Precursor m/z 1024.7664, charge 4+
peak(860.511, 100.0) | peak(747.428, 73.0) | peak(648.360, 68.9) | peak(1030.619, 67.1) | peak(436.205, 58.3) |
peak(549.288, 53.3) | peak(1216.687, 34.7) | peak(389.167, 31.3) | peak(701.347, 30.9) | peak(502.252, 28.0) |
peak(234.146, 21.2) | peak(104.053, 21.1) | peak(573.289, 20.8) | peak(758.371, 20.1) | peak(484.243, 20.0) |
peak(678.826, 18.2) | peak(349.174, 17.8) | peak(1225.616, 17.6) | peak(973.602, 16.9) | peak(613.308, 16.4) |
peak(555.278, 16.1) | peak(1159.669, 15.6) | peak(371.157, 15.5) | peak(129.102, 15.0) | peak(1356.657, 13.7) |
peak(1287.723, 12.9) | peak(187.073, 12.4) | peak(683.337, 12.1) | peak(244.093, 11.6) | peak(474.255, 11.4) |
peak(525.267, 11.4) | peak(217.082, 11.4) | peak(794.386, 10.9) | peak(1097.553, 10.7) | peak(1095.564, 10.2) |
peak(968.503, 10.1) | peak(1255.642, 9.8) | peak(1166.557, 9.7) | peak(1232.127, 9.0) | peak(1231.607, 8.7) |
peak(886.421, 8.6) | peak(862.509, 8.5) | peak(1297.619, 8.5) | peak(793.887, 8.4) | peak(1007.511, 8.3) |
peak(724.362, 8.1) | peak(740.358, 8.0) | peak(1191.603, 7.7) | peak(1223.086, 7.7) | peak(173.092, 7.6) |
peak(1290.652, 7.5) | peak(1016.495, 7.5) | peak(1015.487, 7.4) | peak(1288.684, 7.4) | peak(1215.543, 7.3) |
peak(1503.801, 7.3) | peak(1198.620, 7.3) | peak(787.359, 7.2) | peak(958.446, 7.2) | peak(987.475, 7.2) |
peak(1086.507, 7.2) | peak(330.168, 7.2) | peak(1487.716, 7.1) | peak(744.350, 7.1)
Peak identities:
* 104.053 = immonium M
* 129.102 = y1-H2O
* 173.092 = b2
* 187.073 = internal DA
* 217.082 = internal SE
* 234.146 = y2
* 244.093 = internal DAG
* 330.168 = internal SEI
* 349.174 = y3
* 371.157 = b4-H2O
* 389.167 = b4
* 436.205 = y4
* 474.255 = a5
* 484.243 = b5-H2O
* 502.252 = b5
* 549.288 = y5
* 555.278 = b6-H2O
* 573.289 = b6
* 648.360 = y6
* 683.337 = b7-H2O
* 701.347 = b7
* 740.358 = b8-H2O
* 747.428 = y7
* 758.371 = b8
* 860.511 = y8
* 968.503 = b10
* 973.602 = y9
* 1030.619 = y10
* 1097.553 = b11
* 1159.669 = y11
* 1166.557 = b22-NH3^2+
* 1216.687 = y12
* 1223.086 = b23-NH3^2+
* 1225.616 = b12
* 1231.607 = b23^2+
* 1255.642 = y24^2+
* 1287.723 = y13
* 1356.657 = b13
* 1487.716 = b14
* 1503.801 = y15
Top candidate: TASEIAQGPLEQMMVEAEFGKTLMTDAGEGILVVLSDSK, 99%
Mods: none
Molecular formula: C176H291N43O62S3
Protein match: Roadblock/LAMTOR2 domain-containing protein (MMP1714, Q6LWJ5)
Location: 55-93
Order not shown by the fragments: T1-A2, S3-E4, P9-L10, E16-L23, T25-D26, S38-K39

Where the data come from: The study's record names Nitratidesulfovibrio vulgaris str. Hildenborough and Methanococcus maripaludis S2. The sample: treatment: monoculture; material: whole cells; medium: CCMA medium, anaerobic, 37 °C; time: stationary phase. Protease: trypsin. Fragmentation: HCD; instrument: Orbitrap Exploris 480.